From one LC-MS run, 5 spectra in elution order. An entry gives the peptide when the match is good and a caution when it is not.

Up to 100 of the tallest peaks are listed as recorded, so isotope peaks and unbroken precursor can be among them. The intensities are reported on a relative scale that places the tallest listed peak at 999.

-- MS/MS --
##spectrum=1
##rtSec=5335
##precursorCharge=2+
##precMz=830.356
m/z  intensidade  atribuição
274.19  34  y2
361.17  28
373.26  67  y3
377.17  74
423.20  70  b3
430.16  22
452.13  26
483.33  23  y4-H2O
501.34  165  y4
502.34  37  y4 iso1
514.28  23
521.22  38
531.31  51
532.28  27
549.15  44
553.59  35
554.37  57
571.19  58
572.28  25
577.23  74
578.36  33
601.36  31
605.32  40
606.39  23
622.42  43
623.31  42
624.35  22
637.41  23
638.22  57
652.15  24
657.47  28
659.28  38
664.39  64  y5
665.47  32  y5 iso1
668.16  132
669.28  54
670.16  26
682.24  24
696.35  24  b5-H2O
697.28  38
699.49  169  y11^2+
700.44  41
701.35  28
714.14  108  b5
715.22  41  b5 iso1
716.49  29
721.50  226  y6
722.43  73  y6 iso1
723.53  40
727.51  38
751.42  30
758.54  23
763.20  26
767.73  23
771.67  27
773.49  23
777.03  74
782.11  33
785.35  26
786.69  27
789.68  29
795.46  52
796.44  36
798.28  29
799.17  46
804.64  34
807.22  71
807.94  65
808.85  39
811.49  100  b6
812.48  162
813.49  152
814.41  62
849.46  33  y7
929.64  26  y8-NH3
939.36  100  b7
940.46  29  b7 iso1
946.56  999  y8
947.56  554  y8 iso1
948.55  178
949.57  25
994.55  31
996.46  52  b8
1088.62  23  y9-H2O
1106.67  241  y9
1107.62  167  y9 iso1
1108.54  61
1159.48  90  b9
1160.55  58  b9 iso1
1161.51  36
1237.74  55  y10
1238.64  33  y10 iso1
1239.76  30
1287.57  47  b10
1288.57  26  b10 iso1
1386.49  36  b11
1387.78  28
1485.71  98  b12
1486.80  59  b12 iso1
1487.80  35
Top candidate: [Formyl]-FSC[Carbamidomethyl]MC[Carbamidomethyl]PQGYQVVR
Estimated confidence: 75%
Alternative assignments: FS[Formyl]C[Carbamidomethyl]MC[Carbamidomethyl]PQGYQVVR, 15%
Source protein: EGF-containing fibulin-like extracellular matrix protein 1 (EFEMP1, Q12805)
Organism: Homo sapiens
Precursor neutral mass: 1658.697 Da

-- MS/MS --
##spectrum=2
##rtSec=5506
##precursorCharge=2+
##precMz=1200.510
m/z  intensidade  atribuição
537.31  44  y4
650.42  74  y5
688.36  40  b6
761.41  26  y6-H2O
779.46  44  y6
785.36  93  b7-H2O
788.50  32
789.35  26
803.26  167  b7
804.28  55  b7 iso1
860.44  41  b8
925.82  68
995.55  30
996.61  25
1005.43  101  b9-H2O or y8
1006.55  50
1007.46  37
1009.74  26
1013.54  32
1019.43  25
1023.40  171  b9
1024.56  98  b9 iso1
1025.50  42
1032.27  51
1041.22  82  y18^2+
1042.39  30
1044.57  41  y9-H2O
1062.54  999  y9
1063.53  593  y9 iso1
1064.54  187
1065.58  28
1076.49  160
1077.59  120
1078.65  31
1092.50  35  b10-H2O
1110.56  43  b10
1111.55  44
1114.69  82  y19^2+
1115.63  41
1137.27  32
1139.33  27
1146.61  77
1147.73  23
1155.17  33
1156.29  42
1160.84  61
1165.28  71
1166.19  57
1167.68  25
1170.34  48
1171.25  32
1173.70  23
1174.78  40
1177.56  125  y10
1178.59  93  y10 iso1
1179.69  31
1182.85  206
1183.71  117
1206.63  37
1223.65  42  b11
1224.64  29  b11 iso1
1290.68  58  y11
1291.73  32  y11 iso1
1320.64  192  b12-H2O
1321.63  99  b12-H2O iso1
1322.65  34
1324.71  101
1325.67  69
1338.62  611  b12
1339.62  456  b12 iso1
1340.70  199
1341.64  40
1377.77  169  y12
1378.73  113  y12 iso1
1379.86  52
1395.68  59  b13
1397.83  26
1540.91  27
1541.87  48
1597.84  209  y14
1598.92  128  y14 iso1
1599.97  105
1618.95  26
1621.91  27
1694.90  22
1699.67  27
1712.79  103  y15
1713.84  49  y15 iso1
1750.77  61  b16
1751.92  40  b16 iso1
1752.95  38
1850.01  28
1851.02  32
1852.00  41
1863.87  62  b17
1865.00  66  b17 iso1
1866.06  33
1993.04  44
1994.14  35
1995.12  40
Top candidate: ATFGC[Propionamide]HDGYSLDGPEEIEC[Carbamidomethyl]TK
Estimated confidence: 70%
Alternative assignments: anything else, 30%
Precursor neutral mass: 2399.005 Da

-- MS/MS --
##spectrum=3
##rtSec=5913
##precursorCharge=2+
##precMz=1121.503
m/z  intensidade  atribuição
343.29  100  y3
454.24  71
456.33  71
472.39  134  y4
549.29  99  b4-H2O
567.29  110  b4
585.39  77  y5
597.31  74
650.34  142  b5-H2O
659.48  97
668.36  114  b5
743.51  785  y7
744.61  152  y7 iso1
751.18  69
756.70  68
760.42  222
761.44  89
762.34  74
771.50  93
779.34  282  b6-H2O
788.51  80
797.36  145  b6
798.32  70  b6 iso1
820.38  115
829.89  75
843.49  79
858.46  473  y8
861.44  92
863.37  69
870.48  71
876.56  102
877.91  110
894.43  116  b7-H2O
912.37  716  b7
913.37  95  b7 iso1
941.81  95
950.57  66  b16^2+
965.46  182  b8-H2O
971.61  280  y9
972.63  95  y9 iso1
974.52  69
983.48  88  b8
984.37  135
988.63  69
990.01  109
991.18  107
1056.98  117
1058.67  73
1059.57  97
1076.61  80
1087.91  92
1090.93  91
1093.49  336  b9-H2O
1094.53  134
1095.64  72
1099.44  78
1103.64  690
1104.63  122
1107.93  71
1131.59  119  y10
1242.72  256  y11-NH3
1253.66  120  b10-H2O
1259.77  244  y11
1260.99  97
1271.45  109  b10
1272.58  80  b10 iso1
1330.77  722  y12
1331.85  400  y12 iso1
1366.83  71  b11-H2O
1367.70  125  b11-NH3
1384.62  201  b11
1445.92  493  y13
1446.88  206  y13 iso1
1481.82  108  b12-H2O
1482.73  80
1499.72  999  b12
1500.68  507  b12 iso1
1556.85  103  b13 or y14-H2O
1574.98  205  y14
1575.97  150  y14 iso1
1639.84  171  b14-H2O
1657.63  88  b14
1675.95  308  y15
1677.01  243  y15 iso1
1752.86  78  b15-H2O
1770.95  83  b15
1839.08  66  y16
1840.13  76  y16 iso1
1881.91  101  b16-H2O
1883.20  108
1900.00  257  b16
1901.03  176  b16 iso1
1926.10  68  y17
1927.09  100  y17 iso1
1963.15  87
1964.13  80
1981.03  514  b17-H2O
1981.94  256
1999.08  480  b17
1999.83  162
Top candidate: K[Formyl]C[Carbamidomethyl]SYTEDAQC[Carbamidomethyl]IDGTIEVPK
Estimated confidence: 35%
Alternative assignments: [Formyl]-KC[Carbamidomethyl]SYTEDAQC[Carbamidomethyl]IDGTIEVPK, 25%; KC[Carbamidomethyl]S[Formyl]YTEDAQC[Carbamidomethyl]IDGTIEVPK, 25%
Source protein: Beta-2-glycoprotein 1 (APOH, P02749)
Organism: Homo sapiens
Precursor neutral mass: 2240.991 Da

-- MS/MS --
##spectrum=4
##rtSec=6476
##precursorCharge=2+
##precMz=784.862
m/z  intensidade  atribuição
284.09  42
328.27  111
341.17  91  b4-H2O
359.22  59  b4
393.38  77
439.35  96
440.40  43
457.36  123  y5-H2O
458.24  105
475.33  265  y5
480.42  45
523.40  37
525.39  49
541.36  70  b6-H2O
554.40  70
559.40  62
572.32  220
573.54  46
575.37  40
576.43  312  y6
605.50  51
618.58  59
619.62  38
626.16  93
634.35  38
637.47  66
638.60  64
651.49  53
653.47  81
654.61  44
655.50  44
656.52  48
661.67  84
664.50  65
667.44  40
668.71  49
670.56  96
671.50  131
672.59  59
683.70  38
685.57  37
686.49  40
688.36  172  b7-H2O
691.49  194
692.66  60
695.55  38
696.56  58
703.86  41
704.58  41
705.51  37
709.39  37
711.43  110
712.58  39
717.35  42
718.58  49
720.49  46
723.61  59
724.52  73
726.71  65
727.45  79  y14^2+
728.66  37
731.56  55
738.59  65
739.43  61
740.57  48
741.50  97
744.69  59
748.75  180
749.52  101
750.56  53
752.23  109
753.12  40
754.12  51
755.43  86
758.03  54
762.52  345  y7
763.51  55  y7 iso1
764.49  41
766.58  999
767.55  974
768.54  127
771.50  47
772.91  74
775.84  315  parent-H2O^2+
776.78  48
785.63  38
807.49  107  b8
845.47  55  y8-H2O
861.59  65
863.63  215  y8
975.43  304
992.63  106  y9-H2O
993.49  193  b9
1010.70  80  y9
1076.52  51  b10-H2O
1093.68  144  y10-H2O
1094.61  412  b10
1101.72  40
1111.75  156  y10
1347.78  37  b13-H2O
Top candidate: DAS[Formyl]GVTFTWTPSSGK
Estimated confidence: 60%
Alternative assignments: [Formyl]-DASGVTFTWTPSSGK, 25%
Source protein: Immunoglobulin heavy constant alpha 1 (IGHA1, P01876)
Organism: Homo sapiens
Precursor neutral mass: 1567.709 Da

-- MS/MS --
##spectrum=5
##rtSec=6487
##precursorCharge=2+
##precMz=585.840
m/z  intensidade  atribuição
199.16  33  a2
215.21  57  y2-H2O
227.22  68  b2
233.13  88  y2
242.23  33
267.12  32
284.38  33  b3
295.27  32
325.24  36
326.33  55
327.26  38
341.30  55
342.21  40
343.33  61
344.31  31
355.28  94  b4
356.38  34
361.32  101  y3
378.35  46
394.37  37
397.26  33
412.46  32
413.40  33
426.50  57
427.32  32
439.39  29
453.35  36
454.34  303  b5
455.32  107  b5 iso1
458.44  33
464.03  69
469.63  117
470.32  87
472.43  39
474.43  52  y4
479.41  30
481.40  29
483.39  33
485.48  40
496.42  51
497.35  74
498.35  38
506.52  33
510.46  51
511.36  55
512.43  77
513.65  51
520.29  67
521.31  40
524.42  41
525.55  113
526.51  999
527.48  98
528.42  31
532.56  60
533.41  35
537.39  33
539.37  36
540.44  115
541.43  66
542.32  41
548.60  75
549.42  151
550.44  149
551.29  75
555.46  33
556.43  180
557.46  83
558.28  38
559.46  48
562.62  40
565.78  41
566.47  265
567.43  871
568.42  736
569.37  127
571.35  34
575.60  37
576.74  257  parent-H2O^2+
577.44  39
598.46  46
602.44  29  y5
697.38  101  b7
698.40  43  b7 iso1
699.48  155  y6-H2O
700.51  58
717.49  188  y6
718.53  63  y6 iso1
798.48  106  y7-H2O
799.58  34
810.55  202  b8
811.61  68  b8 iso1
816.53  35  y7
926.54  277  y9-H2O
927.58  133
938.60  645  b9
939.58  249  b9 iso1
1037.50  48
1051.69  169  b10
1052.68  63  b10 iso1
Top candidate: IIGAVDQIQLT
Estimated confidence: 99%
Alternative assignments: none found
Mods: none
Matched intensity: 35%
Cleavages seen: 9 of 10
Source protein: Caveolae-associated protein 1 (CAVIN1, Q6NZI2)
Organism: Homo sapiens
Precursor neutral mass: 1169.665 Da

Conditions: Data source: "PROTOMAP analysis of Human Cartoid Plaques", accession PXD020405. The biological material was derived from Homo sapiens. Sample details: material: carotid atherosclerotic plaque tissue; clinical group: carotid atherosclerosis; method: SDS-PAGE in-gel tryptic digest, label-free LC-MS/MS; fraction: gel band 9. Proteolysis was carried out with trypsin. The experiment used CID for fragmentation. Expect fragment mass errors of up to 0.5 m/z.